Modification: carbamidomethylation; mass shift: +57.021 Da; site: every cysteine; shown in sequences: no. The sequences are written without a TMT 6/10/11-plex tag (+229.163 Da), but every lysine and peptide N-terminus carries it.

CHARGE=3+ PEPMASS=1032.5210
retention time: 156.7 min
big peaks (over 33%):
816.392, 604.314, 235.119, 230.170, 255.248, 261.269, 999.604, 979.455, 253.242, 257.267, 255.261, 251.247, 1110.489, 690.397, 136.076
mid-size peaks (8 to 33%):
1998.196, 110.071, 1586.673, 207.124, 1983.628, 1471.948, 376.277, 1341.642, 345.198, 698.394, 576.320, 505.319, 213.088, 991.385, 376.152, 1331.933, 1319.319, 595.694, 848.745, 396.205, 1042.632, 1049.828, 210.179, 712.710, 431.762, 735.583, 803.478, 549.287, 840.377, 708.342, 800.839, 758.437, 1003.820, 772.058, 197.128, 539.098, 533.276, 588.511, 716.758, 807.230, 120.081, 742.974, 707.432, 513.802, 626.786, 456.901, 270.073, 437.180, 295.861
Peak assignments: 376.277 y1; 505.319 y2; 690.397 y4; 803.478 y5; 999.604 y7; 345.198 b1; 533.276 b3; 604.314 b4; 816.392 b6; 979.455 b7; 1110.489 b8; 1586.673 b12; 698.394 y10-NH3++; 576.320 a4; 376.152 internal PDY; 110.071 imm. H; 120.081 imm. F; 136.076 imm. Y; 230.170 tag ion
Peptide: DSTAPDYMFVDDPHLYPVIANEK (confident, 99%)
Modifications: only the fixed ones | Calculated mass: 3094.5363 Da | Precursor error: +1.6 ppm | Explained intensity: 42% | Bonds covered: 12 of 22 | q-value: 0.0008 | Source protein: Small ribosomal subunit protein mS39 (MGAL_10B016684, A0A8B6H645) | Residues: 75-97 | Observed mass: 3094.541 Da

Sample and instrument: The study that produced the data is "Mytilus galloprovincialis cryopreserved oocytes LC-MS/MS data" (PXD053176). Sample source (organism): Mytilus galloprovincialis. Experimental condition: material: oocytes; multiplexed conditions: seawater control, DMSO 1.5 M, ethylene glycol 1.5 M, each cryoprotectant with flash freezing or monitored slow freezing; fraction: 4. Protease used: trypsin. The mass spectrometer was LTQ Orbitrap Elite.